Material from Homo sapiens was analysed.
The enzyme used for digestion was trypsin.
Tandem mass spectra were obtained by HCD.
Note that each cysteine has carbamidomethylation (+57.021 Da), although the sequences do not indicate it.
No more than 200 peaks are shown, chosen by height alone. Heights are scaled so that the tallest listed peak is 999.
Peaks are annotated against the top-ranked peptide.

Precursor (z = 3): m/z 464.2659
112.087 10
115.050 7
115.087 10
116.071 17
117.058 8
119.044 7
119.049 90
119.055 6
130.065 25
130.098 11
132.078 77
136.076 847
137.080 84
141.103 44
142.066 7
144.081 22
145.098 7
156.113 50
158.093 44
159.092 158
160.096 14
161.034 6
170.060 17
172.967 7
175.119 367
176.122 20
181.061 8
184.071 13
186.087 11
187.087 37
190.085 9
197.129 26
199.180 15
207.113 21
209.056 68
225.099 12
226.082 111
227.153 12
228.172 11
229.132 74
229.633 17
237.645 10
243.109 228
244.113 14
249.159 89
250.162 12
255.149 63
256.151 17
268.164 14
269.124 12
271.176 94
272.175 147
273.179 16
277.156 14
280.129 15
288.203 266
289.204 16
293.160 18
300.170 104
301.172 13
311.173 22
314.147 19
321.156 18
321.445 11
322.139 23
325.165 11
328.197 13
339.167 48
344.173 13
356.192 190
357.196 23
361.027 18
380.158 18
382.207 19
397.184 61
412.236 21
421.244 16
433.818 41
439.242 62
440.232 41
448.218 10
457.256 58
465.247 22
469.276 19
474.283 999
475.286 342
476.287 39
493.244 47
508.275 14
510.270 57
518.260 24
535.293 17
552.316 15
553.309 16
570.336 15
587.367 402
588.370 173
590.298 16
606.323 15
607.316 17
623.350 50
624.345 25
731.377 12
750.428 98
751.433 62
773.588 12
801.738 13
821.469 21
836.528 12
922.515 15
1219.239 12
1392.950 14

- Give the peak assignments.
  175.119  y1 +R
288.203  y2 +I
474.283  y3 +W
237.645  y3^2
587.367  y4 +L
750.428  y5 +Y
821.469  y6 +A
922.515  y7 +T
243.109  b2 +NQ
356.192  b3 +I
469.276  b4 +L
158.093  y1-17
271.176  y2-17
457.256  y3-17
229.132  y3-17^2
570.336  y4-17
225.099  b2-18
226.082  b2-17
339.167  b3-17
552.316  b5-18
623.350  b6-18
328.197  a3
249.159  internal-YL-28
272.175  internal-LW-28
277.156  internal-YL
300.170  internal-LW
112.087  immonium R-17
136.076  immonium Y
159.092  immonium W
137.080  immonium Y 13C
160.096  immonium W 13C
176.122  y1 13C
229.633  y3-17^2 13C
244.113  b2 13C
250.162  internal-YL-28 13C
273.179  internal-LW-28 13C
289.204  y2 13C
301.172  internal-LW 13C
357.196  b3 13C
475.286  y3 13C
476.287  y3 13C2
588.370  y4 13C
751.433  y5 13C

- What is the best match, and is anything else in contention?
  NQILTAYLWIR (99%)

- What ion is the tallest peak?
  The ion y3 gives the peak at m/z 474.283; it corresponds to the last 3 residues (WIR), charge 1+.

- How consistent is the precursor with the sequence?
  The calculated m/z comes out at 464.2662, for an error of -0.7 ppm.

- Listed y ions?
  y1, y2, y3, y4, y5, y6 and y7.